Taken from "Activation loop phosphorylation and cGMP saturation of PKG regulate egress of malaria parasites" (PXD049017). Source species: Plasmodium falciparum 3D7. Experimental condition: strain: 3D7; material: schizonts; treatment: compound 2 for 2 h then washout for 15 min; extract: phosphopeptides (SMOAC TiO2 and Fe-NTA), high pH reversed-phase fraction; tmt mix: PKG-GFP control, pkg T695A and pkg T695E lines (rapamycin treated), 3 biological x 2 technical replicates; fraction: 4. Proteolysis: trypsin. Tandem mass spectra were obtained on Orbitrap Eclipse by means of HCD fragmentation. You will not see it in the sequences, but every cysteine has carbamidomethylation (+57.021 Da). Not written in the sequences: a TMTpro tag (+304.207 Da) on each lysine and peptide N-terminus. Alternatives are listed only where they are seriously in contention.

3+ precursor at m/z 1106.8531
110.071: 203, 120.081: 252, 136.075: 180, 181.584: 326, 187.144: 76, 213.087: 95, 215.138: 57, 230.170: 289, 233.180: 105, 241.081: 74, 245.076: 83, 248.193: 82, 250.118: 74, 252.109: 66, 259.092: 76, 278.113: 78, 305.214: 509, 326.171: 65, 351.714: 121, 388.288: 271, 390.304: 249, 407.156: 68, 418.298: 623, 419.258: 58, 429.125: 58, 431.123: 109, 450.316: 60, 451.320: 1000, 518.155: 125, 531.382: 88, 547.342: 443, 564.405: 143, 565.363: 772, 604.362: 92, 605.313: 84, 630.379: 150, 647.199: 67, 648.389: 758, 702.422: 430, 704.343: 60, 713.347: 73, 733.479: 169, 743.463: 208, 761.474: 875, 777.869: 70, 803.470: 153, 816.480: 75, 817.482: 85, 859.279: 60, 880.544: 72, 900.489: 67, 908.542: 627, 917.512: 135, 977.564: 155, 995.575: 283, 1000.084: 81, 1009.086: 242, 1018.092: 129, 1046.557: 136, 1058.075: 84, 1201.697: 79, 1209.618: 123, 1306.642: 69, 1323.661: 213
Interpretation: IETIFSMS(+79.97)DDEETINYENTHNK [95%]
Mass error: +2.4 ppm; Source protein: Nuclear speckle splicing regulatory protein 1 N-terminal domain-containing protein (PF3D7_1365000, A0A5K1K8X0); Organism: Plasmodium falciparum; Measured neutral mass: 3317.537 Da
Interpreted peaks:
110.071: 203 [immonium H], 120.081: 252 [immonium F], 136.075: 180 [immonium Y], 181.584: 326 [n/a], 187.144: 76 [int(TI-CO)], 213.087: 95 [n/a], 215.138: 57 [int(TI)], 230.170: 289 [n/a], 233.180: 105 [n/a], 241.081: 74 [int(EE-H2O)], 245.076: 83 [int(DE)], 248.193: 82 [n/a], 250.118: 74 [int(NY-CO)], 252.109: 66 [int(HN)], 259.092: 76 [int(EE)], 278.113: 78 [int(NY)], 305.214: 509 [cleaved tag], 326.171: 65 [n/a], 351.714: 121 [y3^2+], 388.288: 271 [n/a], 390.304: 249 [a1], 407.156: 68 [int(NYE)], 418.298: 623 [b1], 419.258: 58 [n/a], 429.125: 58 [n/a], 431.123: 109 [n/a], 450.316: 60 [n/a], 451.320: 1000 [y1], 518.155: 125 [n/a], 531.382: 88 [n/a], 547.342: 443 [b2], 564.405: 143 [n/a], 565.363: 772 [y2], 604.362: 92 [n/a], 605.313: 84 [y7^2+], 630.379: 150 [b3-H2O], 647.199: 67 [n/a], 648.389: 758 [b3], 702.422: 430 [y3], 704.343: 60 [n/a], 713.347: 73 [n/a], 733.479: 169 [a4], 743.463: 208 [b4-H2O], 761.474: 875 [b4], 777.869: 70 [n/a], 803.470: 153 [y4], 816.480: 75 [n/a], 817.482: 85 [n/a], 859.279: 60 [n/a], 880.544: 72 [a5], 900.489: 67 [y5-NH3], 908.542: 627 [b5], 917.512: 135 [y5], 977.564: 155 [b6-H2O], 995.575: 283 [b6], 1000.084: 81 [n/a], 1009.086: 242 [n/a], 1018.092: 129 [n/a], 1046.557: 136 [y6], 1058.075: 84 [n/a], 1201.697: 79 [n/a], 1209.618: 123 [y7], 1306.642: 69 [y8-NH3], 1323.661: 213 [y8]